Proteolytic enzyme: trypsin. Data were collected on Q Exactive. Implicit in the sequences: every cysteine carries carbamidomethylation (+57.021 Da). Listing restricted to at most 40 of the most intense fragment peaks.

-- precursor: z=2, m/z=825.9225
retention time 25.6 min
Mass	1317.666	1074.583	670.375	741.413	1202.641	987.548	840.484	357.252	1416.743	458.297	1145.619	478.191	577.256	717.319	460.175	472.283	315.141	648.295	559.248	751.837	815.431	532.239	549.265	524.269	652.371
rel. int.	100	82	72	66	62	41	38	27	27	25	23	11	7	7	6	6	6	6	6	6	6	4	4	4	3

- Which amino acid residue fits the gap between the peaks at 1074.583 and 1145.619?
  The spacing of 71.036 matches alanine (A), whose residue mass is 71.037.

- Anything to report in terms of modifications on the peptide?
  Yes, it bears deamidation on N4.

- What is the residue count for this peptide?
  Its length is 16 residues.

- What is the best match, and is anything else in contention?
  YAVN[Deamidated]GASFVAPDTPLK - 0.99

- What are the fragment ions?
  y3 = 357.25, y4 = 458.30, y6 = 670.38, y7 = 741.41, y8 = 840.48, y9 = 987.55, y10 = 1074.58, y11 = 1145.62, y12 = 1202.64, y13 = 1317.67, y14 = 1416.74, b6 = 577.26, y6-H2O = 652.37, b6-H2O = 559.25, a6 = 549.27, internal-PDTPL = 524.27

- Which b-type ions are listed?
  b6.

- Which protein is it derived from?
  At4g22010 (SKS4, O65449), residues 364 to 379; the same sequence is also encoded elsewhere (other genes: 1).

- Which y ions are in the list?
  y3, y4, y6, y7, y8, y9, y10, y11, y12, y13 and y14.

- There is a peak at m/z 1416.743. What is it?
  mz=1416.743; ion=y14; description=the last 14 residues (VNGASFVAPDTPLK), charge 1+